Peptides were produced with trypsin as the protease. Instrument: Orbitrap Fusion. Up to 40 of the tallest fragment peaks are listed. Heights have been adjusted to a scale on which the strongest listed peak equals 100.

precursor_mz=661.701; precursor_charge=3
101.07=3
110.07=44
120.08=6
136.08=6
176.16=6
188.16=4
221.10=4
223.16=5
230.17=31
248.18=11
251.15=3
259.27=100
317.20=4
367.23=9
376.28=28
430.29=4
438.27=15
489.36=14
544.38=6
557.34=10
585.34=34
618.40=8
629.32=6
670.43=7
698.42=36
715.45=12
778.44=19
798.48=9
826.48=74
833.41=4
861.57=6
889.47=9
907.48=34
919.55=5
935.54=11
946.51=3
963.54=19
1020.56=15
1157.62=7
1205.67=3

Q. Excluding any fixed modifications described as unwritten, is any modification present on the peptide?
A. Yes, the peptide has a TMT 6/10/11-plex tag on the N-terminus, carbamidomethylation on C9 and a TMT 6/10/11-plex tag on K12.

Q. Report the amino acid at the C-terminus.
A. Lysine, K.

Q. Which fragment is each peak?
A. 376.28: y1, 489.36: y2, 618.40: y3, 778.44: y4, 907.48: y5, 1020.56: y6, 1157.62: y7, 367.23: b1, 438.27: b2, 585.34: b3, 698.42: b4, 826.48: b5, 963.54: b6, 1205.67: b8, 889.47: y5-H2O, 946.51: b6-NH3, 557.34: a3, 670.43: a4, 798.48: a5, 935.54: a6, 223.16: internal-HI-CO, 251.15: internal-HI, 101.07: imm Q, 110.07: imm H, 120.08: imm F, 230.17: tag ion

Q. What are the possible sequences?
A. (+229.16)-HAFLQHIEC(+57.02)EIK(+229.16) (prob. 99%)

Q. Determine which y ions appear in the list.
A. y1, y2, y3, y4, y5, y6 and y7.

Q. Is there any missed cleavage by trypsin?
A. None.

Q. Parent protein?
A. Uncharacterized protein YvlB (yvlB, O34628), residues 148 to 159.

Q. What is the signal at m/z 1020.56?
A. The peak at m/z 1020.56 is y6: the last 6 residues (IECEIK), charge 1+.